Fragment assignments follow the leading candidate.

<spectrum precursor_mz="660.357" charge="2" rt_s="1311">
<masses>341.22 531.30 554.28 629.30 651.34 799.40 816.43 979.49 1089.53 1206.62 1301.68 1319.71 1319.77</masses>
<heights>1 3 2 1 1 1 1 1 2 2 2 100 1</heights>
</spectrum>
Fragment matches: 531.30 y(4); 816.43 y(7) +GLD; 979.49 y(8) +Y; 554.28 y(9)²⁺ +Q; 1206.62 y(10) +V; 341.22 b(3) +LVQ; 629.30 y(5)-NH3; 799.40 y(7)-NH3; 651.34 prec-H2O²⁺; 1319.71 prec
Leading candidate: LVQYGLDEARR
Probability: 90%
Calculated mass: 1318.6993 Da | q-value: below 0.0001 | Species: Caulobacter vibrioides | Measured neutral mass: 1318.699 Da | Order taken from the database: G5-D7, E8-R11

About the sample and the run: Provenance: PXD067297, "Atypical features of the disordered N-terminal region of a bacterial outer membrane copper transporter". Biological source: Caulobacter vibrioides NA1000. Periplasmic/OM extraction with Zwittergent, FASP digestion with trypsin or trypsin/Glu-C, nanoElute C18 column, timsTOF Pro PASEF, Mascot search. Sample conditions: strain: NA1000; medium: PYE. Peptides were generated by digestion with trypsin. Analysis was carried out on timsTOF Pro.